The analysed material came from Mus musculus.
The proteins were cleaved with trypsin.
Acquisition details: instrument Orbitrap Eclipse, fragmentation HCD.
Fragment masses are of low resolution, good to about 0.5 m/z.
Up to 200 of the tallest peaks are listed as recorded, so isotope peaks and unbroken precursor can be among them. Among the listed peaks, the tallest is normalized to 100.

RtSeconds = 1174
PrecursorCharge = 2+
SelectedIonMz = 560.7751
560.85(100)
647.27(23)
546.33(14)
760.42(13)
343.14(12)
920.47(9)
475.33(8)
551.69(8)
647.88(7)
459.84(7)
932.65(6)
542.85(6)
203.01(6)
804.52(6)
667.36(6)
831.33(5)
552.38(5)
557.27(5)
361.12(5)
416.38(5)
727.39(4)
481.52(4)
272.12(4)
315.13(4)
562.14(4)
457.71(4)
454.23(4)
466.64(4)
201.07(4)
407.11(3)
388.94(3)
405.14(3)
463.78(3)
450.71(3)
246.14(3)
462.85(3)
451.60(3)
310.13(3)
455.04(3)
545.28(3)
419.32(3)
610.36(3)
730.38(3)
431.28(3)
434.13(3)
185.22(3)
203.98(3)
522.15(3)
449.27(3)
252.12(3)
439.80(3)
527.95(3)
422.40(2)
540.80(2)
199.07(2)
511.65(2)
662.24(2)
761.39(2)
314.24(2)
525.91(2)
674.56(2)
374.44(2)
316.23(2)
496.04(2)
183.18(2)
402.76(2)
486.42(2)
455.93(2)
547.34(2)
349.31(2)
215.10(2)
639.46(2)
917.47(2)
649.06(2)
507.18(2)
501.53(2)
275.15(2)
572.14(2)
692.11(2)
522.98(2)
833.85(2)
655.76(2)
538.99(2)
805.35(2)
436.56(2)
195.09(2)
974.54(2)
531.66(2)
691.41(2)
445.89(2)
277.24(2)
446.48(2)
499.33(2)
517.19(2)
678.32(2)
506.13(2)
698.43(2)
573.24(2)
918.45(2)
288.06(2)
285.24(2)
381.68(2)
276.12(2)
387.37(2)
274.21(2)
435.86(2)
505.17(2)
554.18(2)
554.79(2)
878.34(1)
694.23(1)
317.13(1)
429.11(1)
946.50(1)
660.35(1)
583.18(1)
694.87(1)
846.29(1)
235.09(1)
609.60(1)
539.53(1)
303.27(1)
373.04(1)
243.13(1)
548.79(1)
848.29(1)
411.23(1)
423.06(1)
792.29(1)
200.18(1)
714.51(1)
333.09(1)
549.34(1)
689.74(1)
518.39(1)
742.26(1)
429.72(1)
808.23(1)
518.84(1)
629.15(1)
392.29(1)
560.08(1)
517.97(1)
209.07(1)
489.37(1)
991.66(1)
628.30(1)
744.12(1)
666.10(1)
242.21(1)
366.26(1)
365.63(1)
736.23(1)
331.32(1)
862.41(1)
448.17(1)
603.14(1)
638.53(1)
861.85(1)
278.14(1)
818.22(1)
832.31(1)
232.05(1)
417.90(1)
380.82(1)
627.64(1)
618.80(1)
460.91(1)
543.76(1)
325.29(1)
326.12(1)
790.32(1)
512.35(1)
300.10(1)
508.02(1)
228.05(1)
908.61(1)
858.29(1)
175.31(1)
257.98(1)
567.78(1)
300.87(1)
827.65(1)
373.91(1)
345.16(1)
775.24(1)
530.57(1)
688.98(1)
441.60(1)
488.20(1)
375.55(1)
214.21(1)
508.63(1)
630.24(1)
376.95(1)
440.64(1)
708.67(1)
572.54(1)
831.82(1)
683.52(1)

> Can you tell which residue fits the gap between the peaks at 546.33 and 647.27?
Gap of 100.94 observed, consistent with residue mass 101.05 for threonine (T).

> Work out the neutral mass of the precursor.
It is 1119.536 Da, since (m/z − 1.00728) × 2 gives that value.

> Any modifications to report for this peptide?
Yes - carbamidomethylation on C3.

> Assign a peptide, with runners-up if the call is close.
EAC[Carbamidomethyl]LTATAQR
Match confidence: almost certain

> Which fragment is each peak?
y_6 647.27
y_5 546.33
y_7 760.42
b_3-H2O 343.14
y_8 920.47
y_4 475.33
precursor-H2O++ 551.69
b_5-H2O 557.27
b_3 361.12
b_2 201.07
y_7 M+1 761.39
b_2-H2O 183.18
y_5 M+1 547.34
b_9 946.50
y_2 303.27
a_3 333.09
b_6-H2O 628.30

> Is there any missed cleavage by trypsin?
Zero.

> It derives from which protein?
DDB1- and CUL4-associated factor 5 (Dcaf5, Q80T85), residues 709 to 718.

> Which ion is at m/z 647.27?
The ion y_6 accounts for m/z 647.27: the last 6 residues (TATAQR), charge 1+.

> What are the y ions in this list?
y2, y4, y5, y6, y7 and y8.